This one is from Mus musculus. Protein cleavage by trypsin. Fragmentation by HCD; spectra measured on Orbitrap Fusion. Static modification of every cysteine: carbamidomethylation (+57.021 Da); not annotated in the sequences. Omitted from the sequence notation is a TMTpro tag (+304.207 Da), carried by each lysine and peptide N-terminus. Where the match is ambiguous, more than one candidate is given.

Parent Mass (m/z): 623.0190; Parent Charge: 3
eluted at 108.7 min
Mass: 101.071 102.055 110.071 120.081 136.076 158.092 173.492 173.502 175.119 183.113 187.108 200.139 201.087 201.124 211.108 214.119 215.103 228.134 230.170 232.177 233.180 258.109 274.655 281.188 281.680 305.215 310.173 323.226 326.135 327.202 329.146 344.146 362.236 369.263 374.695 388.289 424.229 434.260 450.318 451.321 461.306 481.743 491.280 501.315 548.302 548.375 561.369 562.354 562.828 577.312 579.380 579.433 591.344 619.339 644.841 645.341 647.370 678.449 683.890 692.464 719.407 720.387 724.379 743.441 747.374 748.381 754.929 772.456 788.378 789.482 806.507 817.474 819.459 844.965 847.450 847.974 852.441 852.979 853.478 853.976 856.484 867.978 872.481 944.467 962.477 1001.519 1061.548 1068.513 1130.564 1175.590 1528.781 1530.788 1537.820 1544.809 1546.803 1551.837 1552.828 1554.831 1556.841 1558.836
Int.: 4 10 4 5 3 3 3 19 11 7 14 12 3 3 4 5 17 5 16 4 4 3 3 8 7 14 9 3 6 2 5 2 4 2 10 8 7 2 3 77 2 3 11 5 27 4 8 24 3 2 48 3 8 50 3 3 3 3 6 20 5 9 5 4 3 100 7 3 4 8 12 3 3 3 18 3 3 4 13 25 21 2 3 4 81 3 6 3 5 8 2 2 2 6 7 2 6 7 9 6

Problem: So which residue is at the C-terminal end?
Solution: K (lysine).

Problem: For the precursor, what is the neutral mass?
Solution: It comes to 1866.035 Da, via (m/z − 1.00728) × 3.

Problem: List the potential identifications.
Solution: GEGAEVDVNLQK, confident, 99%

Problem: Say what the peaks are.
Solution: Imm-Q (101.07), Imm-E (102.06), int VD-CO (187.11), int NL-CO (200.14), int AE (201.09), int VN (214.12), int VD (215.10), int NL (228.13), int EGA (258.11), y2-NH3++ (281.68), intact tag (305.22), int EVD-H2O (326.14), int VNL (327.20), int DVN (329.15), int EVD (344.15), b1 (362.24), y1 (451.32), b2 (491.28), b3 (548.30), y2-H2O (561.37), y2-NH3 (562.35), y2 (579.38), a4 (591.34), b4 (619.34), y3 (692.46), a5 (720.39), b5 (748.38), y4-NH3 (789.48), y4 (806.51), a6 (819.46), b6 (847.45), b7-H2O (944.47), b7 (962.48), b8 (1061.55), b9 (1175.59)

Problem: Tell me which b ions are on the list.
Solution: b1, b2, b3, b4, b5, b6, b7, b8 and b9.

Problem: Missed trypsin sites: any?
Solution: Zero missed sites.

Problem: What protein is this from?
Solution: AHNAK nucleoprotein (Ahnak, E9Q616), residues 1644 to 1655.